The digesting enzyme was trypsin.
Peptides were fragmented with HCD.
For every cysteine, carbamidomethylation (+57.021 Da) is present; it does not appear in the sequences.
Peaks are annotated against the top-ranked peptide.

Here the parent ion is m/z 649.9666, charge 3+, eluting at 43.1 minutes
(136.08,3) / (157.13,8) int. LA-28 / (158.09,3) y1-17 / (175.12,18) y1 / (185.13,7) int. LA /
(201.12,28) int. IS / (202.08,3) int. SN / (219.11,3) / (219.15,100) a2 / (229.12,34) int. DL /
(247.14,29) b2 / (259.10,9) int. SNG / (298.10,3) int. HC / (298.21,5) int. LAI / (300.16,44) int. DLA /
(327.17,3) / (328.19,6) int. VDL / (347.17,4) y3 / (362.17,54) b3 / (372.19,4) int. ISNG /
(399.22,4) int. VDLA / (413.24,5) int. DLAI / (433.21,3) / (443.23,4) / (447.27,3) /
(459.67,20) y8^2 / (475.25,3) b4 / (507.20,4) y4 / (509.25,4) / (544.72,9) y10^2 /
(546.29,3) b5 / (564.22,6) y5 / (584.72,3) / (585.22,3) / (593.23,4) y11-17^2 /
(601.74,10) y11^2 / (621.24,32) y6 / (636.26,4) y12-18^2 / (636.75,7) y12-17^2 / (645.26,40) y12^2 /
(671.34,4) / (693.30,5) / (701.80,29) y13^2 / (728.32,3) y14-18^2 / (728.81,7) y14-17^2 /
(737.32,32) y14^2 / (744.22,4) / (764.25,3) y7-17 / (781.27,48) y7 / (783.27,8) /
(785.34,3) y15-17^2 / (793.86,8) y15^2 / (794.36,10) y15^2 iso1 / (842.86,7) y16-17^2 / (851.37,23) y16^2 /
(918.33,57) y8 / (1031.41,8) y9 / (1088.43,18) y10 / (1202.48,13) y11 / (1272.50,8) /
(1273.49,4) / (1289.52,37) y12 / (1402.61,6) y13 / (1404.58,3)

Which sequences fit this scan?
1. FVDLAISNGLHCGGCGDR, almost certain

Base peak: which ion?
Ion: a2. m/z: 219.15. Corresponds to the first 2 residues (FV), charge 1+, minus CO.

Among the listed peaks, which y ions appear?
y1, y3, y4, y5, y6, y7, y8, y9, y10, y11, y12, y13, y14, y15 and y16.

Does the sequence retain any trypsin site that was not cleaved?
Missed cleavages: none.